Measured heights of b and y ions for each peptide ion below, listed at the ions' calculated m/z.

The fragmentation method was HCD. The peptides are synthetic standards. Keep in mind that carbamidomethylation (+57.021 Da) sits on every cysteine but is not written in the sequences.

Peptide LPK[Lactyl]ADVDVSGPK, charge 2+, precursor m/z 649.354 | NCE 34
- 147.113: 4 = y1
- 211.144: 5 = b2
- 244.166: 11 = y2
- 301.187: 7 = y3
- 388.219: 8 = y4
- 411.260: 12 = b3
- 482.297: 2 = b4
- 487.287: 11 = y5
- 544.285: 5 = y10²⁺
- 592.812: 100 = y11²⁺
- 597.324: 1 = b5
- 602.314: 3 = y6
- 701.383: 7 = y7
- 811.420: 1 = b7
- 816.410: 19 = y8
- 887.447: 45 = y9
- 1054.542: 2 = b10
- 1087.563: 29 = y10
- 1184.616: 5 = y11

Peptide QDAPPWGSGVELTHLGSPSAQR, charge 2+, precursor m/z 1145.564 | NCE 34
- 175.119: 12 = y1
- 244.093: 6 = b2
- 303.178: 4 = y2
- 315.130: 12 = b3
- 374.215: 4 = y3
- 558.299: 23 = y5
- 645.331: 7 = y6
- 702.353: 38 = y7
- 798.410: 8 = y16²⁺
- 815.437: 22 = y8
- 891.450: 6 = y17²⁺
- 939.977: 20 = y18²⁺
- 952.496: 26 = y9
- 988.503: 100 = y19²⁺
- 1024.021: 7 = y20²⁺
- 1053.544: 16 = y10
- 1166.628: 14 = y11
- 1295.670: 26 = y12
- 1394.739: 7 = y13
- 1451.760: 13 = y14
- 1538.792: 14 = y15
- 1595.814: 22 = y16
- 1781.893: 8 = y17
- 1878.946: 22 = y18

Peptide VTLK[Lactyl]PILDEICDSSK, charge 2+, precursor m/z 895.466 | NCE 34
- 147.113: 100 = y1
- 201.123: 95 = b2
- 234.145: 30 = y2
- 314.207: 77 = b3
- 514.324: 29 = b4

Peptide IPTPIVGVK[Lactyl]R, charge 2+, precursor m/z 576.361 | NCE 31
- 175.119: 44 = y1
- 211.144: 30 = b2
- 312.192: 23 = b3
- 375.235: 3 = y2
- 409.245: 2 = b4
- 420.769: 68 = y7²⁺
- 471.293: 16 = y8²⁺
- 474.303: 3 = y3
- 519.819: 25 = y9²⁺
- 522.329: 3 = b5
- 531.325: 24 = y4
- 621.397: 1 = b6
- 630.393: 50 = y5
- 743.477: 12 = y6
- 777.487: 1 = b8
- 840.530: 100 = y7
- 941.578: 26 = y8
- 1038.631: 7 = y9

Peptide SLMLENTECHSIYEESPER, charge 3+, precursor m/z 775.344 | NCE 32
- 175.119: 36 = y1
- 201.123: 100 = b2
- 304.162: 1 = y2
- 332.164: 41 = b3
- 401.214: 6 = y3
- 445.248: 12 = b4
- 455.201: 5 = y7²⁺
- 488.246: 21 = y4
- 511.743: 4 = y8²⁺
- 574.291: 7 = b5
- 608.260: 5 = b10²⁺
- 617.289: 19 = y5
- 623.789: 4 = y10²⁺
- 651.776: 9 = b11²⁺
- 703.804: 11 = y11²⁺
- 708.318: 9 = b12²⁺
- 746.332: 18 = y6
- 768.325: 3 = y12²⁺
- 818.849: 14 = y13²⁺
- 875.870: 37 = y14²⁺
- 909.395: 27 = y7
- 940.392: 74 = y15²⁺
- 996.934: 52 = y16²⁺
- 1022.479: 16 = y8
- 1062.454: 30 = y17²⁺
- 1109.511: 15 = y9
- 1246.570: 12 = y10
- 1406.600: 6 = y11
- 1535.643: 2 = y12

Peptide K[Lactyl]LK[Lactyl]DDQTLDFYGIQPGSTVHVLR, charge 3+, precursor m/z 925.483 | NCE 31
- 175.119: 44 = y1
- 262.669: 1 = y4²⁺
- 288.203: 3 = y2
- 314.207: 9 = b2
- 372.692: 1 = b5²⁺
- 387.271: 4 = y3
- 434.754: 3 = y8²⁺
- 436.722: 3 = b6²⁺
- 483.280: 26 = y9²⁺
- 487.245: 13 = b7²⁺
- 514.324: 14 = b3
- 524.330: 7 = y4
- 543.787: 3 = b8²⁺
- 547.309: 3 = y10²⁺
- 601.301: 2 = b9²⁺
- 623.399: 3 = y5
- 629.350: 16 = b4
- 632.362: 4 = y12²⁺
- 713.894: 1 = y13²⁺
- 724.446: 3 = y6
- 744.377: 7 = b5
- 784.878: 5 = b12²⁺
- 811.478: 5 = y7
- 841.420: 3 = b13²⁺
- 844.941: 1 = y15²⁺
- 868.500: 9 = y8
- 872.436: 7 = b6
- 965.553: 100 = y9
- 973.484: 4 = b7
- 982.486: 1 = b16²⁺
- 1076.526: 1 = b18²⁺
- 1086.568: 5 = b8
- 1093.611: 22 = y10
- 1201.595: 14 = b9
- 1231.122: 2 = y21²⁺
- 1263.717: 15 = y12
- 1426.780: 7 = y13
- 1568.748: 3 = b12
- 1573.849: 1 = y14
- 1688.875: 3 = y15
- 1903.007: 1 = y17

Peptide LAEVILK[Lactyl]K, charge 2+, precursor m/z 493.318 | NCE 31
- 147.113: 43 = y1
- 185.128: 100 = b2
- 287.202: 12 = y4²⁺
- 314.171: 40 = b3
- 347.229: 33 = y2
- 413.239: 20 = b4
- 460.313: 47 = y3
- 526.324: 7 = b5
- 573.397: 47 = y4
- 672.465: 47 = y5
- 801.508: 87 = y6
- 872.545: 44 = y7

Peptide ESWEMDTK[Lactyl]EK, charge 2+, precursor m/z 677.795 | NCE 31
- 147.113: 30 = y1
- 217.082: 25 = b2
- 276.155: 20 = y2
- 346.677: 1 = y5²⁺
- 403.161: 11 = b3
- 412.197: 8 = y6²⁺
- 476.271: 27 = y3
- 476.718: 1 = y7²⁺
- 532.204: 7 = b4
- 540.221: 3 = b8²⁺
- 569.758: 4 = y8²⁺
- 577.319: 50 = y4
- 613.274: 1 = y9²⁺
- 692.346: 78 = y5
- 823.387: 100 = y6
- 952.429: 80 = y7
- 1138.509: 18 = y8
- 1225.541: 2 = y9

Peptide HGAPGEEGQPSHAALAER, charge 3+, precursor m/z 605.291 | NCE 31
- 175.119: 100 = y1
- 195.088: 49 = b2
- 266.125: 38 = b3
- 304.162: 17 = y2
- 339.646: 7 = b7²⁺
- 368.156: 9 = b8²⁺
- 375.199: 12 = y3
- 384.212: 15 = y7²⁺
- 420.199: 5 = b5
- 427.728: 1 = y8²⁺
- 476.254: 42 = y9²⁺
- 488.283: 10 = y4
- 540.283: 1 = y10²⁺
- 549.242: 19 = b6
- 559.320: 10 = y5
- 568.794: 1 = y11²⁺
- 628.276: 3 = b13²⁺
- 630.357: 25 = y6
- 678.284: 5 = b7
- 720.337: 16 = b15²⁺
- 726.347: 2 = y14²⁺
- 735.306: 5 = b8
- 767.416: 8 = y7
- 774.874: 32 = y15²⁺
- 810.392: 5 = y16²⁺
- 820.377: 11 = b17²⁺
- 854.448: 10 = y8
- 863.364: 23 = b9
- 951.501: 53 = y9
- 960.417: 7 = b10
- 1047.449: 3 = b11
- 1136.581: 3 = y11
- 1265.623: 1 = y12

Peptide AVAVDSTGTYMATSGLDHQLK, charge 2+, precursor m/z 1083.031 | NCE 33
- 147.113: 9 = y1
- 171.113: 98 = b2
- 242.150: 100 = b3
- 341.218: 12 = b4
- 388.255: 13 = y3
- 456.245: 10 = b5
- 525.314: 46 = y4
- 640.341: 15 = y5
- 810.447: 22 = y7
- 897.479: 22 = y8
- 998.527: 17 = y9
- 1069.564: 44 = y10
- 1200.604: 20 = y11
- 1521.737: 14 = y14